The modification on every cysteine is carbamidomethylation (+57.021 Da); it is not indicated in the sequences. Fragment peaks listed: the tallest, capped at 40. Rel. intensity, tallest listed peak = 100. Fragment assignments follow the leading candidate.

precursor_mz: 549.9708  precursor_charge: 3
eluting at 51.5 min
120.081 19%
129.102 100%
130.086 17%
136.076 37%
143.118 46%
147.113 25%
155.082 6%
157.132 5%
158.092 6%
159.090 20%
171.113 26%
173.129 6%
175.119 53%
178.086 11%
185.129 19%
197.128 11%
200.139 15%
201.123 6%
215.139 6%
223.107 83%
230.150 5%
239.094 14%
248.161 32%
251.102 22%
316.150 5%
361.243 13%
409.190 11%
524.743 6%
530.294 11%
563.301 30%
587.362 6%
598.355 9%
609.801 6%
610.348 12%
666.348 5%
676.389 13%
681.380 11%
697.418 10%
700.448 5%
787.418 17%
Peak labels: 147.11 is y1+ +K, 248.16 is y2+ +T, 361.24 is y3+ +I, 563.30 is y5+ +SD, 676.39 is y6+ +I, 171.11 is b2+ +VA, 598.36 is b6+, 697.42 is b7+ +V, 129.10 is y1-H2O+, 130.09 is y1-NH3+, 230.15 is y2-H2O+, 787.42 is y7-NH3+, 143.12 is a2+, 316.15 is internal-ISD
Candidate sequences:
1. VAAKLDVM[+15.9949]QISDITK (99%)
Theoretical neutral mass: 1646.8913 Da
Intensity explained: 46%
Cleavages seen: 8 of 14
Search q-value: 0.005
From protein: Electron transfer flavoprotein subunit alpha (SAMN04488557_3623, A0A1I7NU88)
Neutral mass: 1646.891 Da
Order not shown by the fragments: V1-A2, A3-D6, M8-Q9, S11-D12

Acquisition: This sample is of Hyphomicrobium sp. MC8b origin. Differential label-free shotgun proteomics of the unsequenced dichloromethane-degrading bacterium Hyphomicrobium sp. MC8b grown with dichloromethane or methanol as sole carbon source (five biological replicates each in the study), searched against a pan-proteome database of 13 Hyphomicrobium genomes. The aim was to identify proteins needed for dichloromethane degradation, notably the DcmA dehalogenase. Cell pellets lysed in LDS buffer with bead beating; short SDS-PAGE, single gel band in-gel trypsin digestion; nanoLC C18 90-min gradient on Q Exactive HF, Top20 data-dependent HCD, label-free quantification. The digestion used trypsin. Measured on Q Exactive HF.